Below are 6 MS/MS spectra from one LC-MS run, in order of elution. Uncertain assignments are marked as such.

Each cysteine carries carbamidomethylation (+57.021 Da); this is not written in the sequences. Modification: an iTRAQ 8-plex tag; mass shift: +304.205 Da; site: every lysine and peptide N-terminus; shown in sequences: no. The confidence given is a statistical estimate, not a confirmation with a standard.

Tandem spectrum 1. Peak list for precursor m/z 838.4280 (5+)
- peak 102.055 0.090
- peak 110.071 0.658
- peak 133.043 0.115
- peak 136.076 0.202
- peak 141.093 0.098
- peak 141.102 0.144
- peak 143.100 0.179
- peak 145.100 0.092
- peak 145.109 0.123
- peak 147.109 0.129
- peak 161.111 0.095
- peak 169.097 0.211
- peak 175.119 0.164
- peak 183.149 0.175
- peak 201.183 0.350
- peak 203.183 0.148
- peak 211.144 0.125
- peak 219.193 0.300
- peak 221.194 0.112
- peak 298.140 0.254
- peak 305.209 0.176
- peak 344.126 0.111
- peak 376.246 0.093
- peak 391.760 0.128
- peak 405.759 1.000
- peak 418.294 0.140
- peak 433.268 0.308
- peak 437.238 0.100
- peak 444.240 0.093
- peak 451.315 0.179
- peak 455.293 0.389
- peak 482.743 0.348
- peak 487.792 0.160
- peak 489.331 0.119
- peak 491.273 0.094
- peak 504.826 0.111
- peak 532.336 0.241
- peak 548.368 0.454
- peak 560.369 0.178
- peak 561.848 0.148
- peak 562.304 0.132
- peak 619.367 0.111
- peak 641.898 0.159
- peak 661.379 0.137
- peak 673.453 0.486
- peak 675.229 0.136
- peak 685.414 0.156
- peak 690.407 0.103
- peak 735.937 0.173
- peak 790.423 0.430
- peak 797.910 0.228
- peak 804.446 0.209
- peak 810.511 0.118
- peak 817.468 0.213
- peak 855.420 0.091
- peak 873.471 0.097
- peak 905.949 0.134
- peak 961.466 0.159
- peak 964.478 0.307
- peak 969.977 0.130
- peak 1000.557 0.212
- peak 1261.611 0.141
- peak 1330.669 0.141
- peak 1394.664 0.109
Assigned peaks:
| m/z | ion |
|---|---|
| 451.32 | y1 |
| 548.37 | y2 |
| 641.90 | y7++ |
| 685.41 | y8++ |
| 735.94 | y9++ |
| 817.47 | y10++ |
| 433.27 | b1 |
| 532.34 | b2 |
| 619.37 | b3 |
| 690.41 | b4 |
| 804.45 | b5 |
| 964.48 | b6 |
| 1261.61 | b9 |
| 298.14 | int(PAE) |
| 344.13 | int(PMD) |
| 675.23 | int(PMDSED) |
| 102.06 | Imm-E |
| 133.04 | Imm-C(cam) |
| 136.08 | Imm-Y |
| 305.21 | intact tag |
Interpretation: QVSANCPAEPMDSEDMLFILYTSGSTGKPK with an M+2 precursor, 0.90
Explained intensity: 30%
Cleavages seen: 13 of 29
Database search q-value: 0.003
Protein: Acetyl-coenzyme A synthetase (acsA, B0JJ36)
Location: 250-279

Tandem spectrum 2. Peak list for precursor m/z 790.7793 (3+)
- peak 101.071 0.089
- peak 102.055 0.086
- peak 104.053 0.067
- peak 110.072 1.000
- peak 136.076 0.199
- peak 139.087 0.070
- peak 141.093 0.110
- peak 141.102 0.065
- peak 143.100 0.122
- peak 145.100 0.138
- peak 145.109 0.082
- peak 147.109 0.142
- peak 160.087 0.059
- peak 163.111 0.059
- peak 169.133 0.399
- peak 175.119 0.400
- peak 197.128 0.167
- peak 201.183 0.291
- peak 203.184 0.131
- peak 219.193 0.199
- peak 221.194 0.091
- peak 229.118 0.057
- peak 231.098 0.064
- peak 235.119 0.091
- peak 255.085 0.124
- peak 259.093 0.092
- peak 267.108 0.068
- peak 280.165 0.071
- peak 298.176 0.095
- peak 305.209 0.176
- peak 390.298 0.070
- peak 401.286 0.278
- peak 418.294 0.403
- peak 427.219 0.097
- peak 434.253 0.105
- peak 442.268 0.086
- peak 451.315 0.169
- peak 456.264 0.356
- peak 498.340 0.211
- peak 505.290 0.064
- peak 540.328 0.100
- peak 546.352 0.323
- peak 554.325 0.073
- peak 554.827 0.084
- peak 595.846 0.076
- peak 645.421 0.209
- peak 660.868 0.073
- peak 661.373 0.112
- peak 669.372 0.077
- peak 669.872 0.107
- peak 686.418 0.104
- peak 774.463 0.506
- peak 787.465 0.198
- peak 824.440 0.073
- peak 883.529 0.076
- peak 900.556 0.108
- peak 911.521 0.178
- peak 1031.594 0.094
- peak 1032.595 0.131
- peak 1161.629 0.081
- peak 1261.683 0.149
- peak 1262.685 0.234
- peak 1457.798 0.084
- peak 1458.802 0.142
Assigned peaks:
| m/z | ion |
|---|---|
| 175.12 | y1 |
| 401.29 | y3 |
| 686.42 | y6 |
| 787.47 | y7 |
| 900.56 | y8 |
| 1031.59 | y9 |
| 1261.68 | y11 |
| 1457.80 | y13 |
| 418.29 | b1 |
| 546.35 | b2 |
| 645.42 | b3 |
| 774.46 | b4 |
| 911.52 | b5 |
| 456.26 | b5++ |
| 554.33 | b7++ |
| 669.37 | b9++ |
| 883.53 | y8-NH3 |
| 442.27 | y8-NH3++ |
| 595.85 | b8-H2O++ |
| 390.30 | a1 |
| 169.13 | int(PV-CO) |
| 197.13 | int(PV) |
| 229.12 | int(VE) |
| 231.10 | int(TE) |
| 235.12 | int(HP) |
| 267.11 | int(EH) |
| 280.17 | int(PVT-H2O) |
| 298.18 | int(PVT) |
| 427.22 | int(PVTE) |
| 101.07 | Imm-Q |
| 102.06 | Imm-E |
| 104.05 | Imm-M |
| 110.07 | Imm-H |
| 305.21 | intact tag |
| 554.83 | b7++ isotope |
| 669.87 | b9++ isotope |
| 1032.60 | y9 isotope |
| 1262.69 | y11 isotope |
| 1458.80 | y13 isotope |
Interpretation: IQVEHPVTEMITGIDLIR with an M+2 precursor, 0.99
Explained intensity: 70%
Cleavages seen: 12 of 17
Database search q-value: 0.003
Protein: Biotin carboxylase (accC, B0JVF9)
Location: 294-311

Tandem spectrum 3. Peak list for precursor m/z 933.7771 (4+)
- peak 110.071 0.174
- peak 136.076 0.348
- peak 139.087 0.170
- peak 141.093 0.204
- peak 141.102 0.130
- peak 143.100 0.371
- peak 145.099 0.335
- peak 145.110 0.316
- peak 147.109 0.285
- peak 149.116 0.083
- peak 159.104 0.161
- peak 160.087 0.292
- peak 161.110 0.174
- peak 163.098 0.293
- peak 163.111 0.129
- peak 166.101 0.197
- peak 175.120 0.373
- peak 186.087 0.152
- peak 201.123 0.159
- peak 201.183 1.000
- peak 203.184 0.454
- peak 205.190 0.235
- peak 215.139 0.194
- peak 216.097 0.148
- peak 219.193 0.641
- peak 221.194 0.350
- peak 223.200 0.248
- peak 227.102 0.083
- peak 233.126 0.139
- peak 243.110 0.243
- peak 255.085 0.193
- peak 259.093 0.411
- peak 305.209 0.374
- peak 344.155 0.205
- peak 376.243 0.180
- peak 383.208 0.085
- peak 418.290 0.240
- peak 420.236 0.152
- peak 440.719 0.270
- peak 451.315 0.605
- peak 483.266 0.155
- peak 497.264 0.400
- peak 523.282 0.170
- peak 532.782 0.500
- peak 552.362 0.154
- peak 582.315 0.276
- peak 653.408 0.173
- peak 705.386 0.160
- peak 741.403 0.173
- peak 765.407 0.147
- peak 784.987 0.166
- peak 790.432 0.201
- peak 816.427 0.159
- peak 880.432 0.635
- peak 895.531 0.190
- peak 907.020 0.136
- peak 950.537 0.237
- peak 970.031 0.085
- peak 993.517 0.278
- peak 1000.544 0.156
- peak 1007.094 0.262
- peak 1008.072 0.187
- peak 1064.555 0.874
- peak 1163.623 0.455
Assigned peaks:
| m/z | ion |
|---|---|
| 451.32 | y1 |
| 552.36 | y2 |
| 653.41 | y3 |
| 895.53 | y5 |
| 784.99 | y9++ |
| 907.02 | y11++ |
| 950.54 | y12++ |
| 376.24 | b1 |
| 523.28 | b2 |
| 765.41 | b4 |
| 880.43 | b5 |
| 993.52 | b6 |
| 1064.56 | b7 |
| 1163.62 | b8 |
| 216.10 | int(TGG) |
| 344.16 | int(TGGQ) |
| 305.21 | intact tag |
Interpretation: AM[+15.9949]LEDIAVLTGGQVISEDAGLKLETTK with an M+1 precursor, 0.95
Explained intensity: 30%
Cleavages seen: 14 of 26
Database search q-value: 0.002
Protein: Chaperonin GroEL (groEL1, B0JUI2)
Location: 286-312

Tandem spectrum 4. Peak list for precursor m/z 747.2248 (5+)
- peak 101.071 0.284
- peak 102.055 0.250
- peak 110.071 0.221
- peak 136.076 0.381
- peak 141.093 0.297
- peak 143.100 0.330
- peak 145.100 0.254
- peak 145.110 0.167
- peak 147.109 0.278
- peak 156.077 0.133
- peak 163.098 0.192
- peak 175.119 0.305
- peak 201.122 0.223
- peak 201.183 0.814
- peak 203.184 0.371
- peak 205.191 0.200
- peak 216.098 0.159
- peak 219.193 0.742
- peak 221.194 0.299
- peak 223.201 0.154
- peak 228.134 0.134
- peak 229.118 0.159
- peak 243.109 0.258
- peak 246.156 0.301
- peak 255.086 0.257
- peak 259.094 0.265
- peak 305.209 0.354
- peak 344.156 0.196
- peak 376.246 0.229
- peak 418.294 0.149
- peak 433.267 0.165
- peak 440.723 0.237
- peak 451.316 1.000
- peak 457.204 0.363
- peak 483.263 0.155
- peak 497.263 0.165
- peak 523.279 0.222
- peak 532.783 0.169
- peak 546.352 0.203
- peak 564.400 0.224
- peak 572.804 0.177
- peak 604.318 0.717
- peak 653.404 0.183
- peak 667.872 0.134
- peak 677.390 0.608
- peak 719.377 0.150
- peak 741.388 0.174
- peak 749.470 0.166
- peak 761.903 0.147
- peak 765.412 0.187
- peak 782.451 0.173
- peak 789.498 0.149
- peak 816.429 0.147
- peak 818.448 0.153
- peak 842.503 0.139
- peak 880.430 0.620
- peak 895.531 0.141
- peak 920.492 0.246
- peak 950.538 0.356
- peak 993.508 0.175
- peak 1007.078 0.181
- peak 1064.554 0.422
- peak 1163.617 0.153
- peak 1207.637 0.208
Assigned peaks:
| m/z | ion |
|---|---|
| 451.32 | y1 |
| 653.40 | y3 |
| 782.45 | y4 |
| 895.53 | y5 |
| 749.47 | y8++ |
| 842.50 | y10++ |
| 950.54 | y12++ |
| 1007.08 | y13++ |
| 376.25 | b1 |
| 523.28 | b2 |
| 765.41 | b4 |
| 880.43 | b5 |
| 993.51 | b6 |
| 1064.55 | b7 |
| 1163.62 | b8 |
| 816.43 | b5-CH4SO |
| 243.11 | int(GGQ) |
| 101.07 | Imm-Q |
| 102.06 | Imm-E |
| 305.21 | intact tag |
Interpretation: AM[+15.9949]LEDIAVLTGGQVISEDAGLKLETTK with an M+1 precursor, 0.98
Explained intensity: 33%
Cleavages seen: 15 of 26
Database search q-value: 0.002
Protein: Chaperonin GroEL (groEL1, B0JUI2)
Location: 286-312

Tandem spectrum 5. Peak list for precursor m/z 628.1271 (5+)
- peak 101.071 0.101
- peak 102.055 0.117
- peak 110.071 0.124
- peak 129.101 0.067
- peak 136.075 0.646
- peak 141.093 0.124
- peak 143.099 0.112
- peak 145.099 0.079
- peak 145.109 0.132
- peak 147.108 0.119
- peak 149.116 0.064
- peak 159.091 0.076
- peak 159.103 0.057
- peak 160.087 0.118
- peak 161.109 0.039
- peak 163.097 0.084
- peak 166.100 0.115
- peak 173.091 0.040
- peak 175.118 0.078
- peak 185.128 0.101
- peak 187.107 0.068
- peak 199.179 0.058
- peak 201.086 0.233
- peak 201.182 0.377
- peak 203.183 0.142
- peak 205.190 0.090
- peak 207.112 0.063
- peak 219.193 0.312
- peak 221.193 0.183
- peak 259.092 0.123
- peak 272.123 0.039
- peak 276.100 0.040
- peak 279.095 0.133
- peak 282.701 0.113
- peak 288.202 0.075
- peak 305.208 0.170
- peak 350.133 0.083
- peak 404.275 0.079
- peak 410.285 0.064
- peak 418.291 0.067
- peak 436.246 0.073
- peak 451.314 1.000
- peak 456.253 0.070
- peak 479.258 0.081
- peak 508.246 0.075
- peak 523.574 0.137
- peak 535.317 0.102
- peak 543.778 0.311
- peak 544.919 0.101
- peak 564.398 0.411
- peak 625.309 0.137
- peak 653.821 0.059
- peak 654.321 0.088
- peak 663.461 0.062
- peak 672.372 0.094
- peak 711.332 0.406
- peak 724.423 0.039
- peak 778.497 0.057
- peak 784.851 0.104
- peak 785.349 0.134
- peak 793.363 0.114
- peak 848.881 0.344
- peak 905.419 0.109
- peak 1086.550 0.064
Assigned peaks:
| m/z | ion |
|---|---|
| 451.31 | y1 |
| 564.40 | y2 |
| 282.70 | y2++ |
| 663.46 | y3 |
| 778.50 | y4 |
| 436.25 | b1 |
| 535.32 | b2 |
| 672.37 | b3 |
| 479.26 | b6++ |
| 1086.55 | b7 |
| 543.78 | b7++ |
| 625.31 | b8++ |
| 653.82 | b9++ |
| 711.33 | b10++ |
| 784.85 | b11++ |
| 848.88 | b12++ |
| 905.42 | b13++ |
| 173.09 | int(AE-CO) |
| 185.13 | int(IA) |
| 201.09 | int(AE) |
| 272.12 | int(AEA) |
| 276.10 | int(M[+15.9949]Q) |
| 279.10 | int(YD) |
| 350.13 | int(EYG) |
| 101.07 | Imm-Q |
| 102.06 | Imm-E |
| 110.07 | Imm-H |
| 136.08 | Imm-Y |
| 305.21 | intact tag |
| 654.32 | b9++ isotope |
| 785.35 | b11++ isotope |
Interpretation: MVHN[+0.9840]GIEYGDM[+15.9949]QLIAEAYDVLK with an M+2 precursor, 0.70

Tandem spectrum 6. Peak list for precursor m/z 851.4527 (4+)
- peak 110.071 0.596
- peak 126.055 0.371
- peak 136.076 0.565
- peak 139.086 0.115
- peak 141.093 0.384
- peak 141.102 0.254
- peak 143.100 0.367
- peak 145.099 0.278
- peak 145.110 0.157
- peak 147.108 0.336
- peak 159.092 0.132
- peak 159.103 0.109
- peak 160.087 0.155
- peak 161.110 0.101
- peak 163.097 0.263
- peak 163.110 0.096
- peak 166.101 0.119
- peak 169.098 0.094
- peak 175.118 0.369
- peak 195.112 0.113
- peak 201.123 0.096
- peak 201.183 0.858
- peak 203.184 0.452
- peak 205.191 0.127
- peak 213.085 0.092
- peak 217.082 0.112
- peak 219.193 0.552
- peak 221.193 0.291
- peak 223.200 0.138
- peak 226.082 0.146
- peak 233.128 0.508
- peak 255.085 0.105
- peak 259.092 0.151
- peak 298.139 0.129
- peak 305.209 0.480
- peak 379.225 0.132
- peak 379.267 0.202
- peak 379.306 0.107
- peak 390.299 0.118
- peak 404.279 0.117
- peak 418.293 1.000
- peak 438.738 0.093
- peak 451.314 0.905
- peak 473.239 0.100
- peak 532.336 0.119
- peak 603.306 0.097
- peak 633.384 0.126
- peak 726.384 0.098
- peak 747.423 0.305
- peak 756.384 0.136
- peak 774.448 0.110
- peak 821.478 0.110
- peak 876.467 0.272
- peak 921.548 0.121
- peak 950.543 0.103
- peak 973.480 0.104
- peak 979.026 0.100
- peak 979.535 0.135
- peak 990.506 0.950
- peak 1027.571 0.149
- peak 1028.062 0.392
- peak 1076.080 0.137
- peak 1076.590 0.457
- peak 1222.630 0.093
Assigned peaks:
| m/z | ion |
|---|---|
| 451.31 | y1 |
| 950.54 | y5 |
| 979.03 | y14++ |
| 1076.08 | y16++ |
| 418.29 | b1 |
| 532.34 | b2 |
| 633.38 | b3 |
| 747.42 | b4 |
| 876.47 | b5 |
| 990.51 | b6 |
| 973.48 | b6-NH3 |
| 390.30 | a1 |
| 298.14 | int(PAE) |
| 110.07 | Imm-H |
| 136.08 | Imm-Y |
| 305.21 | intact tag |
| 979.54 | y14++ isotope |
| 1076.59 | y16++ isotope |
Interpretation: LNTNENPYPPPAEIFAHLQEQLEK with an M+2 precursor, 0.85
Explained intensity: 41%
Cleavages seen: 10 of 23
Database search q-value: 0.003
Protein: Histidinol-phosphate aminotransferase (hisC, B0JJJ7)
Location: 28-51

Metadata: Taxonomy: Microcystis aeruginosa. The digesting enzyme was trypsin. The measurements used Q Exactive HF as the mass spectrometer and HCD for fragmentation.